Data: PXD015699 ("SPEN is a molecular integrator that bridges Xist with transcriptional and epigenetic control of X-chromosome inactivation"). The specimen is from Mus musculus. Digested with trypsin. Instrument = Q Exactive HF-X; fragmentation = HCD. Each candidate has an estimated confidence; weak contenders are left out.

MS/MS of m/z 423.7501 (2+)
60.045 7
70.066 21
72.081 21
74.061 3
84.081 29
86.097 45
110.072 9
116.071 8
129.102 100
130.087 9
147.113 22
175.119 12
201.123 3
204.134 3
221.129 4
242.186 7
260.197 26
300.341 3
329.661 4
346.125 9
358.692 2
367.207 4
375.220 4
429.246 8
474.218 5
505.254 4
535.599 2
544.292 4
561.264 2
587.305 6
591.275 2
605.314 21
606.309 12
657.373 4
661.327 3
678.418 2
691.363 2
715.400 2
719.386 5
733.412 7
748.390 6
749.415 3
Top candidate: IKTEDIK
P(correct): 98%
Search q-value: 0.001 | Protein match: DNA topoisomerase 1 (Top1, Q04750) | Protein positions: 154-160 | Species: Mus musculus | Neutral mass: 845.486 Da
Peak identities: 147.113 (y1), 260.197 (y2), 375.220 (y3), 605.314 (y5), 733.412 (y6), 367.207 (y6^2), 242.186 (b2), 587.305 (b5), 129.102 (y1-H2O), 130.087 (y1-NH3), 715.400 (y6-H2O), 358.692 (y6-NH3^2), 346.125 (internal TED), 474.218 (internal KTED), 74.061 (immonium T), 84.081 (immonium K-NH3), 86.097 (immonium L/I)